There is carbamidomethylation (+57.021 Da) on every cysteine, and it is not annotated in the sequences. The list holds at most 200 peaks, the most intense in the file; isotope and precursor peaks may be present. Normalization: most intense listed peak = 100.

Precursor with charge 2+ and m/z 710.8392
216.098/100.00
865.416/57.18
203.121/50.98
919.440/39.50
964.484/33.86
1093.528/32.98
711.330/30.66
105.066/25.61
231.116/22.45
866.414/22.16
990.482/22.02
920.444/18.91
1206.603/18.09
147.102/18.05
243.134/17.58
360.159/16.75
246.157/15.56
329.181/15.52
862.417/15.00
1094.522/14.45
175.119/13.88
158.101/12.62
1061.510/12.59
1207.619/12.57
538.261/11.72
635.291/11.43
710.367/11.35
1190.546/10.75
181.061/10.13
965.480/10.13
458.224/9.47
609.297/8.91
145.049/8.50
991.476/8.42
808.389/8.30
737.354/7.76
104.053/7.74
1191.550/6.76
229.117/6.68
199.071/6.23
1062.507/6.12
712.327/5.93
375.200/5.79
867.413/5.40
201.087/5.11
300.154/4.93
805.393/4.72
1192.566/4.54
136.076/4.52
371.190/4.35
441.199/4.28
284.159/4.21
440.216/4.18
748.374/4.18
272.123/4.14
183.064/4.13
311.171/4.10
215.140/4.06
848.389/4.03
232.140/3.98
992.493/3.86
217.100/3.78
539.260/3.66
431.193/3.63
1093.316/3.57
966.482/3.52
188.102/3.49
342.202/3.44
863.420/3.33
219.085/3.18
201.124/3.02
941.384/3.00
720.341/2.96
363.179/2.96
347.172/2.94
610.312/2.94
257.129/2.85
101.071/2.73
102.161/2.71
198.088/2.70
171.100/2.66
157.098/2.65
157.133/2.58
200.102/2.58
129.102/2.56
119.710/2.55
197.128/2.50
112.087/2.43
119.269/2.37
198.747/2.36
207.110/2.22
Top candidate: MVEAAGGGLGNTMGR, 99%
PTMs: none
Chemical formula: C56H97N19O20S2
Monoisotopic mass: 1419.6599 Da
Precursor error: +2.8 ppm
Intensity explained: 31%
Cleavages seen: 11 of 14
From protein: PPM-type phosphatase domain-containing protein (CHLRE_08g358616v5, A0A2K3DGC8)
Species: Chlamydomonas reinhardtii
Measured neutral mass: 1419.664 Da
Order not fixed by the main ion series: M1-V2, G10-T12
Assigned peaks: 104.053 [M immonium], 112.087 [R-NH3 immonium], 175.119 [y1], 200.102 [int(AAG)], 203.121 [a2], 231.116 [b2], 232.140 [y2], 272.123 [int(EAA)], 300.154 [int(VEA)], 360.159 [b3], 363.179 [y3], 371.190 [int(VEAA)], 431.193 [b4], 635.291 [y6], 748.374 [y7], 805.393 [y8], 862.417 [y9], 863.420 [y9 13C], 919.440 [y10], 920.444 [y10 13C], 990.482 [y11], 1061.510 [y12], 1062.507 [y12 13C], 1190.546 [y13], 1191.550 [y13 13C]
Probably mixed in: SQIEVGAQAYEAR/2 at m/z 711.36, with 216.098 [b2], 246.157 [y2], 329.181 [b3], 375.200 [y3], 458.224 [b4], 538.261 [y4], 609.297 [y5], 737.354 [y6], 808.389 [y7], 865.416 [y8], 964.484 [y9], 1093.528 [y10], 1206.603 [y11]

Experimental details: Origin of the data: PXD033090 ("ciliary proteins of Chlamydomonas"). Organism of origin: Chlamydomonas reinhardtii. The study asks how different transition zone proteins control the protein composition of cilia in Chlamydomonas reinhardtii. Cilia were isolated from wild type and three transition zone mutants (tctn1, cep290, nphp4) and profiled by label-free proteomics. Sample details: strain: 21gr (CC-1690, mt+); genotype: wild type; material: cilia. The digesting enzyme was trypsin. Acquisition: HCD on Q Exactive HF.